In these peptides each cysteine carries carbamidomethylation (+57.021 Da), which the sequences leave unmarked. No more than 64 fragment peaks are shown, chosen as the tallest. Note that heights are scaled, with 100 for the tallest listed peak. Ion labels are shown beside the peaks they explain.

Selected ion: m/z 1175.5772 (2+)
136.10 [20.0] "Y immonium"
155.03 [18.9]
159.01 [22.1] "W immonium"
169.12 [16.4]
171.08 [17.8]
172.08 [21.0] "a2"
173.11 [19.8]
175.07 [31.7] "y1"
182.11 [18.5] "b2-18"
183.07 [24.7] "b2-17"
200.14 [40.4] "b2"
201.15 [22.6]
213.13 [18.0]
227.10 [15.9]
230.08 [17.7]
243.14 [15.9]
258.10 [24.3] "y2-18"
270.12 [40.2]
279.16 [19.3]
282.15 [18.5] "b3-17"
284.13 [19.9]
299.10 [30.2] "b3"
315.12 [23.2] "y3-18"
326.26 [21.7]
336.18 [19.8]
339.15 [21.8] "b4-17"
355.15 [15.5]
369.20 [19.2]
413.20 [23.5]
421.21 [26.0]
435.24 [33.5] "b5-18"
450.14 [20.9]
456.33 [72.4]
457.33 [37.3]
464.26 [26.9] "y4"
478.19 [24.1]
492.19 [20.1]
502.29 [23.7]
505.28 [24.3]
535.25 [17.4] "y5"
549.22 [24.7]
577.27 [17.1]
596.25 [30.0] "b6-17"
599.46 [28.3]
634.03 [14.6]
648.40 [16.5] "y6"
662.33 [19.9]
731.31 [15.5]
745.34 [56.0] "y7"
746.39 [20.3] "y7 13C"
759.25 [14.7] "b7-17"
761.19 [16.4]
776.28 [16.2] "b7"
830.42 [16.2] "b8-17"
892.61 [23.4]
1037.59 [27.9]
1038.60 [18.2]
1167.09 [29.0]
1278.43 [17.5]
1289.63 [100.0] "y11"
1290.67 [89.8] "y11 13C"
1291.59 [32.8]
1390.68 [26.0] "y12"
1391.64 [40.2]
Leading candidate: QAVGPCYAITPWNFPLAMGTR
Match confidence: high
PTMs: only the fixed ones | Formula: C107H160N28O28S2 | Theoretical neutral mass: 2349.1398 Da | Backbone bonds with an ion: 10 of 20 | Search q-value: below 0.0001 | Source protein: Succinate semialdehyde dehydrogenase (MSMEI_5386, I7G7Z8) | Neutral mass: 2349.140 Da | Order taken from the database: Q1-A2, G4-Y7, A8-I9, P11-F14, M18-T20

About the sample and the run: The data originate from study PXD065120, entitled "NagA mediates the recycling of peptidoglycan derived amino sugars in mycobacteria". Species of origin: Mycolicibacterium smegmatis. Sample conditions: material: whole cells; medium: Middlebrook 7H9; time: mid-exponential phase (OD600 0.8); genotype: nagA deletion mutant. Enzymatic digestion was performed using trypsin. For these measurements the instrument was Orbitrap Fusion. MS2 resolution: low (0.5 m/z tolerance).